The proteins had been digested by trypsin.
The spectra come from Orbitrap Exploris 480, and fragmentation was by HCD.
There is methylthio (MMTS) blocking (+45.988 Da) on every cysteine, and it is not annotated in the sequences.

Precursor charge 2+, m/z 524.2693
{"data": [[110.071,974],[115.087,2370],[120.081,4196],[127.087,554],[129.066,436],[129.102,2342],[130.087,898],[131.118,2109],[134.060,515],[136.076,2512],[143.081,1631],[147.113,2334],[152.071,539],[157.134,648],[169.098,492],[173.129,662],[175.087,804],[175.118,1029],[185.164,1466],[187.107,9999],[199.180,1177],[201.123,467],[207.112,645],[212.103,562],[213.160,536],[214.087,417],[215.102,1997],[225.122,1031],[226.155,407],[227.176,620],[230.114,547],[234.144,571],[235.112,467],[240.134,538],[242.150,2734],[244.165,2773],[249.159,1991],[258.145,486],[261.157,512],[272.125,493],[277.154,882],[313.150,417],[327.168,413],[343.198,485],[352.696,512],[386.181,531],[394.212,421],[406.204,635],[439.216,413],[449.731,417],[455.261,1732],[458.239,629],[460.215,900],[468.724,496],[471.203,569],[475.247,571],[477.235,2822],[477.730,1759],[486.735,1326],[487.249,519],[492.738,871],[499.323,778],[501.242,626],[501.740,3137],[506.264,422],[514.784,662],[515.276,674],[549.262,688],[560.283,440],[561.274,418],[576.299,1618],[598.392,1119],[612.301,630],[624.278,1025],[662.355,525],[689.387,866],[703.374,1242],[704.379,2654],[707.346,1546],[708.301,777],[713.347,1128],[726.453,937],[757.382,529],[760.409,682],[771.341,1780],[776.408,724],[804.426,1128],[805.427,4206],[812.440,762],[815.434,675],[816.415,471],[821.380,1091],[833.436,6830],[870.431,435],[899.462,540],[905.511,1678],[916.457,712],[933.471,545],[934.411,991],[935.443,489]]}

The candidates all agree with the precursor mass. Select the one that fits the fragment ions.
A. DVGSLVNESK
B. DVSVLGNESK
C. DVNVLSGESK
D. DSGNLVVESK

Choice A, DVGSLVNESK. Matching the b and y ions to the spectrum gives 9 for A, 5 for B, 4 for C and 2 for D.

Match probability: 0.99
Marked peaks:
| m/z | ion |
|---|---|
| 129.102 | y1-H2O |
| 130.087 | y1-NH3 |
| 147.113 | y1 |
| 187.107 | a2 |
| 215.102 | b2 |
| 234.144 | y2 |
| 240.134 | int(GSL-H2O) |
| 258.145 | int(GSL) |
| 272.125 | b3 |
| 458.239 | y9-NH3++ |
| 477.235 | y4 |
| 576.299 | y5 |
| 689.387 | y6 |
| 776.408 | y7 |
| 815.434 | y8-H2O |
| 816.415 | y8-NH3 |
| 833.436 | y8 |
Looks chimeric with: LQTPNTFPK/2 at m/z 523.29, with b2 242.150, y2 244.165, b3 343.198, y6 703.374, y7 804.426, b8 899.462